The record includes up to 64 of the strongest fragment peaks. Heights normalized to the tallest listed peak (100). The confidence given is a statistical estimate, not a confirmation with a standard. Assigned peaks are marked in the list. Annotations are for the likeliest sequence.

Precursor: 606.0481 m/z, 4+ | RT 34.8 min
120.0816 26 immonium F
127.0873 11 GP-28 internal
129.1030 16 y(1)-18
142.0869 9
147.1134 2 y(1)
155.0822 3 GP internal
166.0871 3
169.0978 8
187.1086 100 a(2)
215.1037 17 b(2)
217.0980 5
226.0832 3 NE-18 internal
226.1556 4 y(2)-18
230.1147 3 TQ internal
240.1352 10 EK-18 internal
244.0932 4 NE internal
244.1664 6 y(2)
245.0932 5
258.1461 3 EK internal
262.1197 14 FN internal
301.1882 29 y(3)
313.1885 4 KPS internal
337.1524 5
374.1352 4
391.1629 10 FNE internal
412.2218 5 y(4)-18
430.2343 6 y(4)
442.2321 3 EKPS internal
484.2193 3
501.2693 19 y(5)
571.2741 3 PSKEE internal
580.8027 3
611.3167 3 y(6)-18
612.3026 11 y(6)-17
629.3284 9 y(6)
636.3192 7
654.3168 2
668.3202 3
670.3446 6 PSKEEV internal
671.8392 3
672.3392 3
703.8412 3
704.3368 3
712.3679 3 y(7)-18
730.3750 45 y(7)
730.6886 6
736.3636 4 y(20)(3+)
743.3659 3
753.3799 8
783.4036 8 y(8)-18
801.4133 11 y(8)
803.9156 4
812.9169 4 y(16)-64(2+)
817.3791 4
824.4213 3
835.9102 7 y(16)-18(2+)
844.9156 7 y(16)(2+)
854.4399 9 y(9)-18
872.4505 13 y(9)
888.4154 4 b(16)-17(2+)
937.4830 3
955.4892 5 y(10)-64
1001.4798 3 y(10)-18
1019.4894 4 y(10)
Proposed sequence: DVFNEKPSKEEVM(+15.99)AATQAEGPK (prob. 99%)
Modified residues: oxidation on M13 | Theoretical neutral mass: 2420.1530 Da | From protein: Peptidylprolyl isomerase domain and WD repeat-containing protein 1 (PPWD1, Q96BP3) | Protein's organism: Homo sapiens | Residues the ladder does not order: D1-V2, F3-K6, P7-V12

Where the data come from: Taxon: Homo sapiens. Proteolytic enzyme: trypsin. The spectra were recorded with HCD fragmentation.